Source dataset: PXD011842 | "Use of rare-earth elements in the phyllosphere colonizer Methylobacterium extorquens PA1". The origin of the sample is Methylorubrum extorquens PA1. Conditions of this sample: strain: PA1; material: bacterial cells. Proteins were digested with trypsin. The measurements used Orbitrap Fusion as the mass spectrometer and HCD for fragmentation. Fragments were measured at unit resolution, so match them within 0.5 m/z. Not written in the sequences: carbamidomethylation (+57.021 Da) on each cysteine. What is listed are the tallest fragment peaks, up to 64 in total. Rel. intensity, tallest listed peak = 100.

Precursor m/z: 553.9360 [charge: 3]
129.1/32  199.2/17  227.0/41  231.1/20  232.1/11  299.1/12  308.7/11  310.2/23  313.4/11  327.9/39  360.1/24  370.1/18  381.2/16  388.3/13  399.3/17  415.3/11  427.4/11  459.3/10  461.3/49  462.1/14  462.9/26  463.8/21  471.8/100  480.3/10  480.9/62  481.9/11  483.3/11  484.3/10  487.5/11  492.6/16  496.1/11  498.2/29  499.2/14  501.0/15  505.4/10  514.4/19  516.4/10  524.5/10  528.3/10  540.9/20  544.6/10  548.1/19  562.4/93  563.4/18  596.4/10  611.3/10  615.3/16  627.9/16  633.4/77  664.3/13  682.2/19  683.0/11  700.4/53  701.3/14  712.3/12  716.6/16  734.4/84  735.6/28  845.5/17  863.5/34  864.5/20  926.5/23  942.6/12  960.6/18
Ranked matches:
#1 SDKGPGSAPETATTQGR (confidence 0.99)
Precursor mass error: +0.1 ppm; Bonds covered: 10 of 16; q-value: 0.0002
Peaks accounted for: y4^2 at 231.1, y2 at 232.1, y3 at 360.1, b4 at 388.3, b9^2 at 399.3, y4 at 461.3, y4 iso1 at 462.1, y9-18^2 at 471.8, y9^2 at 480.9, b11-18^2 at 505.4, b11^2 at 514.4, y10^2 at 516.4, precursor-18^3 at 548.1, y5 at 562.4, y5 iso1 at 563.4, b7-18 at 611.3, y6 at 633.4, b8 at 700.4, b8 iso1 at 701.3, y7 at 734.4, y7 iso1 at 735.6, y8 at 863.5, y8 iso1 at 864.5, b10 at 926.5, y9 at 960.6